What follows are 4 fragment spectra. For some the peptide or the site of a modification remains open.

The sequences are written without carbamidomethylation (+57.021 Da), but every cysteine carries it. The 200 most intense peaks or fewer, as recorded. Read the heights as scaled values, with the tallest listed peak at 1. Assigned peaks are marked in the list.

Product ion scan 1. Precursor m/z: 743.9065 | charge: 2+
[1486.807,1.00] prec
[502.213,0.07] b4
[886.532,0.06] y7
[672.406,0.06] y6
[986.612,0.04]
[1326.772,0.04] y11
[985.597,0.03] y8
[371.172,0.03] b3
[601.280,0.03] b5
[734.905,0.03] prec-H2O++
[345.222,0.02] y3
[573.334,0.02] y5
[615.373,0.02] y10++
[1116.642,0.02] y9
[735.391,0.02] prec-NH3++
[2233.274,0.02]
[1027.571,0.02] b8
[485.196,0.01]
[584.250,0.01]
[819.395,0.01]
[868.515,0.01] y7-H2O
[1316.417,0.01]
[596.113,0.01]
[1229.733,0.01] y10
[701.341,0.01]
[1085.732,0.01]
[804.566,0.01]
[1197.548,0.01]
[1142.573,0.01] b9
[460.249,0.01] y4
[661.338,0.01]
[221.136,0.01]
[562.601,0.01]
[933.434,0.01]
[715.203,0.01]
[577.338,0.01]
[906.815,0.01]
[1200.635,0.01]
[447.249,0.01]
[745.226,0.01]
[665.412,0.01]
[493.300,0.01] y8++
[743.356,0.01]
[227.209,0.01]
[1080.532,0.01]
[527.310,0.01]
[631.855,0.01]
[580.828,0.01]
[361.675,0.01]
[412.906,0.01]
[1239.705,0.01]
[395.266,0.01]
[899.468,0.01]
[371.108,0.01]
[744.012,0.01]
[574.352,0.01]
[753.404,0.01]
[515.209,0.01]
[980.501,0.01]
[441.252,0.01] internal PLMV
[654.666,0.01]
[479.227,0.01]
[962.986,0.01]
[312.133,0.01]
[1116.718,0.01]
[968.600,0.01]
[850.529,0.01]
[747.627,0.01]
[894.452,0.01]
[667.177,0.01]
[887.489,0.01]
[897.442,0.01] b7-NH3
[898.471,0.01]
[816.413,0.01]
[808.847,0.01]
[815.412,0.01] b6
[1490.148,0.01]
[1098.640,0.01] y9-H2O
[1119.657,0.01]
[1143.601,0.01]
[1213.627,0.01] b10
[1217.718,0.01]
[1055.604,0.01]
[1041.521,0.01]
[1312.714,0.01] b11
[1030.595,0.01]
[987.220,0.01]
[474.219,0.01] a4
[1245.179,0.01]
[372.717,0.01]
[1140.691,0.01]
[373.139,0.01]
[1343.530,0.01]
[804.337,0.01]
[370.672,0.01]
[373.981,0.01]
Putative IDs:
1. CPLMVK[hydroxyisobutyryl]VLDAVR [90%]
Modifications: hydroxyisobutyrylation on K6
Elemental formula: C65H115N17O18S2
Cleavages seen: 11 of 11

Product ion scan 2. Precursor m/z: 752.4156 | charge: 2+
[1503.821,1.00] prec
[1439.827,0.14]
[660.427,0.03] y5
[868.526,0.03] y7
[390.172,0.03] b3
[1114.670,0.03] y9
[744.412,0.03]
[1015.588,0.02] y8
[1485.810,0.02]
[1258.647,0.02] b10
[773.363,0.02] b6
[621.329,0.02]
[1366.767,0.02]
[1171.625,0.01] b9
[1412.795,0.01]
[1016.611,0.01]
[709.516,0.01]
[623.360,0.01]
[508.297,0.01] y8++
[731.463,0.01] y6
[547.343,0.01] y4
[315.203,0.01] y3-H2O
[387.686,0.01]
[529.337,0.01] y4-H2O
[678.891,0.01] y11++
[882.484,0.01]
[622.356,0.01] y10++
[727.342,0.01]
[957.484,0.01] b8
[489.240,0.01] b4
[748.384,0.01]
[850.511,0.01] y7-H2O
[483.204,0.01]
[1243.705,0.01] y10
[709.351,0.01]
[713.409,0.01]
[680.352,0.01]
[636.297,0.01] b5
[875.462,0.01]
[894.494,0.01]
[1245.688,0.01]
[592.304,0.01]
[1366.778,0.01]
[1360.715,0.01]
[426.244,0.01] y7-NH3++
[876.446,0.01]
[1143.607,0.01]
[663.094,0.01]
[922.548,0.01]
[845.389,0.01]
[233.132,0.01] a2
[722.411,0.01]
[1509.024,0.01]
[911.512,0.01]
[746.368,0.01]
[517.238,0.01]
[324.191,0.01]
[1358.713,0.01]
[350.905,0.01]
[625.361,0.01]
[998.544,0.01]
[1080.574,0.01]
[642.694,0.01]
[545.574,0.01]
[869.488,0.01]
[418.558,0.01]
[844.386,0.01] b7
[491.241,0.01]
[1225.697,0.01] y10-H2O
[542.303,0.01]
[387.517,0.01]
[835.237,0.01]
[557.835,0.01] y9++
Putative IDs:
1. M[Oxidation]LEVFHAIK[hydroxyisobutyryl]SVK [40%]

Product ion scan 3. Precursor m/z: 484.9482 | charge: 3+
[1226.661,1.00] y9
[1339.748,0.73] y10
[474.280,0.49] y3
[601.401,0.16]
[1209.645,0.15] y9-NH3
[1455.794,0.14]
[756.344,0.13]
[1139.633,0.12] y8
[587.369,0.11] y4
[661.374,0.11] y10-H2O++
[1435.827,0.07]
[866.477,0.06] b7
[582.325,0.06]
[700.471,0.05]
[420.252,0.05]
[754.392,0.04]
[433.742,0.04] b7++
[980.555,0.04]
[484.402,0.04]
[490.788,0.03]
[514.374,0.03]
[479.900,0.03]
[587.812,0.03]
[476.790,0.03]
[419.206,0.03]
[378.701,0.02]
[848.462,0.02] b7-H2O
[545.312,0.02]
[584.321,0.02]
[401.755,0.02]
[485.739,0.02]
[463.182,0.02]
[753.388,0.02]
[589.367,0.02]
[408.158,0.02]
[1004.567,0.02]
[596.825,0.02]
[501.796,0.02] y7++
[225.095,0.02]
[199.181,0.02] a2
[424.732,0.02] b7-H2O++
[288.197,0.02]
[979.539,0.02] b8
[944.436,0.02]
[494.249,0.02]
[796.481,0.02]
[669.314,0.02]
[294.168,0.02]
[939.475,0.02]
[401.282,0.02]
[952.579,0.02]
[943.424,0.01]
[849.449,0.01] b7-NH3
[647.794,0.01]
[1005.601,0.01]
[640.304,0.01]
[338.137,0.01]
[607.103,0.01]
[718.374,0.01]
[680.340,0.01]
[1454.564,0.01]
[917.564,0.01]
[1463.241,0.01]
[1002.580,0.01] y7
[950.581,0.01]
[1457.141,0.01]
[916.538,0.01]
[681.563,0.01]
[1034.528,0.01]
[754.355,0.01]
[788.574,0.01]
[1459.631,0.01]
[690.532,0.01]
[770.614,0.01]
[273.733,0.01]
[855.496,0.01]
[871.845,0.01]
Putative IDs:
1. IISHSNK[hydroxyisobutyryl]LWLR [90%]
Modifications: hydroxyisobutyrylation on K7
Elemental formula: C67H109N19O17
Cleavages seen: 6 of 10
Organism: Mus musculus

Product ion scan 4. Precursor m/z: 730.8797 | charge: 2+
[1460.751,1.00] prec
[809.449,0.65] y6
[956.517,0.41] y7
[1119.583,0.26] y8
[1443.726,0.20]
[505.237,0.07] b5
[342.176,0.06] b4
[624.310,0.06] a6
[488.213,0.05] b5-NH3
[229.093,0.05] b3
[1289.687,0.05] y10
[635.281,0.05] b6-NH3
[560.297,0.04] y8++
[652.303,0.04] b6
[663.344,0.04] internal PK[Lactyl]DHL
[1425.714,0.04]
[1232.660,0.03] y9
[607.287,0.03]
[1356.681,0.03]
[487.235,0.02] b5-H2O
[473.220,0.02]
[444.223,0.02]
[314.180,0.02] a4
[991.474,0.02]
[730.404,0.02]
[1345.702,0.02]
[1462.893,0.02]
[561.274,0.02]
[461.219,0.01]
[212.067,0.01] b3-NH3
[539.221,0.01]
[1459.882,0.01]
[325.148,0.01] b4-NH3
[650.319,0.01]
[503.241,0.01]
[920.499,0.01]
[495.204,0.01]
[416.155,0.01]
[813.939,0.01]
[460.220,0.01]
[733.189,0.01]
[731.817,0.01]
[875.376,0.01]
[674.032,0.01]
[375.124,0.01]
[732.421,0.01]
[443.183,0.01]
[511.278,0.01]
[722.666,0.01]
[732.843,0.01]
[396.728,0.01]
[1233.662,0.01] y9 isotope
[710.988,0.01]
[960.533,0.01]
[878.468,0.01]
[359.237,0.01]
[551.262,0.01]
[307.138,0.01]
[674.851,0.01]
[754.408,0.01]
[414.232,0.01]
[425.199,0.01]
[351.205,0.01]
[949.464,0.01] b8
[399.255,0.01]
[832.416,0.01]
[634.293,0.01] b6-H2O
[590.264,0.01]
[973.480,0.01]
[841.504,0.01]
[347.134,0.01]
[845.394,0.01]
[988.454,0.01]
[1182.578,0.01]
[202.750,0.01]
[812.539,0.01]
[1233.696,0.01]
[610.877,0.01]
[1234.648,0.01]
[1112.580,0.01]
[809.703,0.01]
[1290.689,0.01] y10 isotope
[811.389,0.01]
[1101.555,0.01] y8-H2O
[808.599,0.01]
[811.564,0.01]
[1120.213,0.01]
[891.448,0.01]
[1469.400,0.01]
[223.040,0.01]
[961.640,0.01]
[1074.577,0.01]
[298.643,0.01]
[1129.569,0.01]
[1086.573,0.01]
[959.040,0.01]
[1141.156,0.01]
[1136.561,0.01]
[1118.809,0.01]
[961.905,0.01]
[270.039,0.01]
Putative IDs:
1. NGGLYFPK[Lactyl]DHLK [35%]

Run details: In terms of species, the sample is from Mus musculus. The digesting enzyme was trypsin. Spectra were acquired on timsTOF Pro. Note that fragments of known charge are reported as if singly charged.